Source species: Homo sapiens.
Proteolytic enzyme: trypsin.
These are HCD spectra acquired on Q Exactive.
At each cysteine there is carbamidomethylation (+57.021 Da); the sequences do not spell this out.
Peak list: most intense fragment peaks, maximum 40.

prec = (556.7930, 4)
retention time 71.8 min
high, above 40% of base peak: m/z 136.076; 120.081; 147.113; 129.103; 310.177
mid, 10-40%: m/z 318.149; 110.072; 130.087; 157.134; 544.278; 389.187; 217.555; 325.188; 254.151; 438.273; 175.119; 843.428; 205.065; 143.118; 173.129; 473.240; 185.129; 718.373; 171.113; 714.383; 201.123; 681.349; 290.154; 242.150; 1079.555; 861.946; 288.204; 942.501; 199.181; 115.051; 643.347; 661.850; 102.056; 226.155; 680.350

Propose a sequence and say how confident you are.
M(+15.99)GLALSSLNK(+114.04)HVEAVAYYK
Posterior probability: 0.99
Not ruled out: none close

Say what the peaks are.
  147.113 y1
  310.177 y2
  473.240 y3
  544.278 y4
  643.347 y5
  714.383 y6
  843.428 y7
  942.501 y8
  1079.555 y9
  718.373 y11 2+
  861.946 y14 2+
  205.065 b2
  318.149 b3
  389.187 b4
  129.103 y1-H2O
  130.087 y1-NH3
  254.151 b3-CH4SO
  325.188 b4-CH4SO
  438.273 b5-CH4SO
  290.154 a3
  143.118 internal-GL-CO
  157.134 internal-LA-CO
  171.113 internal-GL
  173.129 internal-LS-CO
  185.129 internal-LA
  201.123 internal-LS
  242.150 internal-GLA
  102.056 immonium E
  110.072 immonium H
  136.076 immonium Y

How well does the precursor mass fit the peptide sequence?
m/z (calc) = 556.7912; error = +3.2 ppm.

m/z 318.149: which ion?
It is b3 at m/z 318.149: the first 3 residues (MGL), charge 1+.